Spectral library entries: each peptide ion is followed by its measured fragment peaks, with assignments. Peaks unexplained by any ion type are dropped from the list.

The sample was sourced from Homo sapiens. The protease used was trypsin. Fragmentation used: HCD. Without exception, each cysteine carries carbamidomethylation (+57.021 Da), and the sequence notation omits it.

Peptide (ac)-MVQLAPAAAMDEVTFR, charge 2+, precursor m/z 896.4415
picco 175.119 int. 3 (y1)
picco 228.134 int. 62 (VQ internal)
picco 242.151 int. 8 (QL internal)
picco 273.127 int. 35 (b2)
picco 313.187 int. 10 (QLA internal)
picco 322.188 int. 4 (y2)
picco 341.219 int. 9 (VQL internal)
picco 401.185 int. 82 (b3)
picco 423.235 int. 10 (y3)
picco 514.269 int. 100 (b4)
picco 585.307 int. 18 (b5)
picco 766.367 int. 3 (y6)
picco 968.461 int. 9 (y8)
picco 1207.576 int. 70 (y11)
picco 1278.627 int. 9 (y12)
picco 1391.696 int. 5 (y13)
ID confidence: almost certain

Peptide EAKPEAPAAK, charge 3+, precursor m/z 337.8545
picco 102.056 int. 19 (a1)
picco 129.103 int. 84 (y1-18)
picco 130.087 int. 21 (y1-17)
picco 141.103 int. 18 (AP-28 internal)
picco 147.113 int. 45 (y1)
picco 169.098 int. 39 (AP internal)
picco 193.624 int. 100 (y4^2)
picco 199.108 int. 6 (PE-28 internal)
picco 200.140 int. 14 (y2-18)
picco 218.151 int. 53 (y2)
picco 227.103 int. 19 (PE internal)
picco 240.135 int. 32 (APA internal)
picco 269.138 int. 6 (b5-18^2)
picco 289.188 int. 49 (y3)
picco 298.140 int. 16 (PEA internal)
picco 311.172 int. 16 (b3-18)
picco 355.199 int. 5 (KPE internal)
picco 386.241 int. 86 (y4)
picco 408.225 int. 28 (b4-18)
picco 457.280 int. 7 (y5)
picco 537.268 int. 78 (b5-18)
picco 608.305 int. 17 (b6-18)
ID confidence: highly likely
Other possibilities: EKAPEAPAAK, less likely